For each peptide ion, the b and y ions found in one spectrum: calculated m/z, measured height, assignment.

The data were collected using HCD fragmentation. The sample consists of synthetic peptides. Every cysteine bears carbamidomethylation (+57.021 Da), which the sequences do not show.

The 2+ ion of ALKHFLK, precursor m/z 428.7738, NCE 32
147.1128 (100)[y1+]  185.1284 (20)[b2+]  260.1969 (28)[y2+]  272.6657 (2)[y4++]  299.1790 (3)[b5++]
313.2234 (2)[b3+]  336.7132 (22)[y5++]  393.2552 (30)[y6++]  407.2653 (48)[y3+]  450.2823 (12)[b4+]
544.3242 (82)[y4+]  597.3508 (38)[b5+]  672.4191 (77)[y5+]  710.4348 (19)[b6+]  785.5032 (9)[y6+]

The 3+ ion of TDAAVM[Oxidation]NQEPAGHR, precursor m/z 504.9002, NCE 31
175.1190 (8)[y1+]  217.0819 (38)[b2+]  269.1483 (14)[y5++]  288.1190 (17)[b3+]  312.1779 (2)[y2+]
359.1561 (9)[b4+]  369.1993 (8)[y3+]  440.2365 (8)[y4+]  454.7203 (3)[y8++]  458.2245 (6)[b5+]
528.2380 (14)[y9++]  537.2892 (100)[y5+]  577.7722 (10)[y10++]  605.2599 (4)[b6+]  613.2908 (9)[y11++]
648.8093 (11)[y12++]  666.3318 (21)[y6+]  706.3228 (4)[y13++]  794.3904 (6)[y7+]  847.3615 (1)[b8+]
908.4333 (14)[y8+]  1055.4688 (5)[y9+]

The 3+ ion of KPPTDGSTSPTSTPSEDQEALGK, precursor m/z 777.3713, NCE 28
147.1128 (7)[y1+]  204.1343 (15)[y2+]  226.1550 (6)[b2+]  317.2183 (6)[y3+]  388.2554 (6)[y4+]
484.7378 (2)[b10++]  488.7327 (2)[y9++]  517.2980 (3)[y5+]  535.2617 (9)[b11++]  537.2591 (98)[y10++]
539.2824 (5)[b5+]  578.7776 (3)[b12++]  587.7830 (12)[y11++]  645.3566 (6)[y6+]  683.3359 (3)[b7+]
721.3439 (2)[b15++]  730.3492 (7)[y14++]  760.3835 (8)[y7+]  784.3835 (6)[b8+]  871.4156 (32)[b9+]
889.4261 (8)[y8+]  976.4582 (18)[y9+]  1069.5160 (14)[b11+]  1073.5110 (100)[y10+]  1156.5481 (6)[b12+]
1174.5586 (9)[y11+]  1257.5957 (20)[b13+]  1261.5907 (5)[y12+]

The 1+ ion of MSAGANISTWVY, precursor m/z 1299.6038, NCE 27
281.1496 (3)[y2+]  418.1755 (13)[b5+]  467.2289 (3)[y3+]  532.2184 (34)[b6+]  645.3025 (100)[b7+]
655.3086 (5)[y5+]  732.3345 (22)[b8+]  768.3926 (5)[y6+]  833.3822 (23)[b9+]  882.4356 (5)[y7+]
953.4727 (2)[y8+]  1019.4615 (32)[b10+]  1118.5299 (30)[b11+]

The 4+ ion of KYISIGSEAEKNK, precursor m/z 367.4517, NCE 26
147.1128 (88)[y1+]  261.1557 (10)[y2+]  292.1656 (5)[b2+]  359.6901 (6)[y6++]  389.2507 (8)[y3+]
403.2061 (17)[y7++]  405.2496 (12)[b3+]  431.7169 (100)[y8++]  488.2589 (9)[y9++]  492.2816 (42)[b4+]
518.2933 (8)[y4+]  589.3304 (18)[y5+]  718.3730 (8)[y6+]

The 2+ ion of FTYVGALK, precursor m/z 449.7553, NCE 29
147.1128 (81)[y1+]  249.1234 (28)[b2+]  260.1969 (100)[y2+]  325.6972 (3)[y6++]  412.1867 (1)[b3+]
487.3239 (21)[y5+]  650.3872 (55)[y6+]

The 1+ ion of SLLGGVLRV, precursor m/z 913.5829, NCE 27
274.1874 (10)[y2+]  387.2714 (14)[y3+]  428.2504 (18)[b5+]  527.3188 (46)[b6+]  600.3828 (9)[y6+]
640.4028 (28)[b7+]  796.5040 (100)[b8+]

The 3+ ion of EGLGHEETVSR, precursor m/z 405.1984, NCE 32
175.1190 (100)[y1+]  181.1133 (12)[y3++]  187.0713 (14)[b2+]  262.1510 (81)[y2+]  361.2194 (65)[y3+]
429.2092 (32)[y7++]  457.7200 (80)[y8++]  462.2671 (52)[y4+]  514.2620 (22)[y9++]  520.2382 (46)[b10++]
542.7727 (17)[y10++]  720.3522 (62)[y6+]

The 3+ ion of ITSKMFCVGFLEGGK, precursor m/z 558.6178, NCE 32
147.1128 (9)[y1+]  204.1343 (9)[y2+]  215.1390 (27)[b2+]  252.1448 (1)[y5++]  261.1557 (48)[y3+]
281.1569 (2)[b5++]  325.6790 (3)[y6++]  354.6911 (1)[b6++]  390.1983 (33)[y4+]  403.7240 (1)[y8++]
430.2660 (1)[b4+]  434.7064 (5)[b7++]  483.7393 (1)[y9++]  484.2406 (1)[b8++]  503.2824 (37)[y5+]
512.7513 (1)[b9++]  557.2735 (1)[y10++]  561.3065 (4)[b5+]  650.3508 (22)[y6+]  686.8412 (17)[y12++]
707.3723 (100)[y7+]  708.3749 (35)[b6+]  730.3572 (34)[y13++]  764.3704 (1)[b14++]  780.8811 (37)[y14++]
806.4407 (27)[y8+]  868.4056 (12)[b7+]  966.4713 (20)[y9+]  967.4740 (9)[b8+]  1024.4955 (3)[b9+]
1113.5398 (28)[y10+]  1171.5638 (2)[b10+]  1244.5802 (23)[y11+]  1372.6752 (1)[y12+]

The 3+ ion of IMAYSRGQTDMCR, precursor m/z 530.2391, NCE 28
175.1190 (2)[y1+]  245.1318 (8)[b2+]  316.1689 (2)[b3+]  335.1496 (1)[y2+]  466.1901 (4)[y3+]
555.7426 (5)[y9++]  581.2170 (1)[y4+]  637.2742 (16)[y10++]  672.7928 (100)[y11++]  738.3130 (40)[y12++]
867.3447 (1)[y7+]